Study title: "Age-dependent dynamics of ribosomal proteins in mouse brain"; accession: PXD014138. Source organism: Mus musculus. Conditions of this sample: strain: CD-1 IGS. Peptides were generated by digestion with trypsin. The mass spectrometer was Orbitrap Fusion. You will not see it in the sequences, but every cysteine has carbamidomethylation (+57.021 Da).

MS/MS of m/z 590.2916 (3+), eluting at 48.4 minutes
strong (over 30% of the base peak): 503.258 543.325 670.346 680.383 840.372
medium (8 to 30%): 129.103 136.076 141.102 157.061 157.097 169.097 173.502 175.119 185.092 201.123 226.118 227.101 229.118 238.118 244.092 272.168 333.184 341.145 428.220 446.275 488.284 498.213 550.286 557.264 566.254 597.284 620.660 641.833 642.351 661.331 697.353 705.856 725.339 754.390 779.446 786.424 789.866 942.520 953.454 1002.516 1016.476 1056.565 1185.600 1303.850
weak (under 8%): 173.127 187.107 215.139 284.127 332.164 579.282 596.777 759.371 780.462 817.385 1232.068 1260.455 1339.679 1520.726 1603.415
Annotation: 175.119 -> y1, 333.184 -> y3, 446.275 -> y4, 543.325 -> y5, 272.168 -> y5++, 680.383 -> y6, 779.446 -> y7, 942.520 -> y8, 1056.565 -> y9, 1185.600 -> y10, 641.833 -> y11++, 1339.679 -> y12, 670.346 -> y12++, 705.856 -> y13++, 754.390 -> y14++, 503.258 -> y14+++, 661.331 -> y12-H2O++, 697.353 -> y13-NH3++, 157.061 -> b2-H2O, 244.092 -> b3-H2O, 341.145 -> b4-H2O, 566.254 -> b7-H2O, 1520.726 -> b15-NH3, 141.102 -> internal PA-CO, 157.097 -> internal SP-CO, 169.097 -> internal PA, 185.092 -> internal SP, 215.139 -> internal LT, 226.118 -> internal PAG, 227.101 -> internal PE, 284.127 -> internal GPE, 136.076 -> imm. Y
Interpretation: SSSPAGPENYVHPLTGR
Assignment confidence: firm, 99%
Molecular formula: C76H117N23O26; Precursor mass error: -0.6 ppm; Backbone bonds with an ion: 13 of 16; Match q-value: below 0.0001; From protein: SH3 and multiple ankyrin repeat domains protein 2 (Shank2, Q80Z38); Species: Mus musculus; Neutral mass: 1767.853 Da; Residues whose order the peaks leave open: T15-G16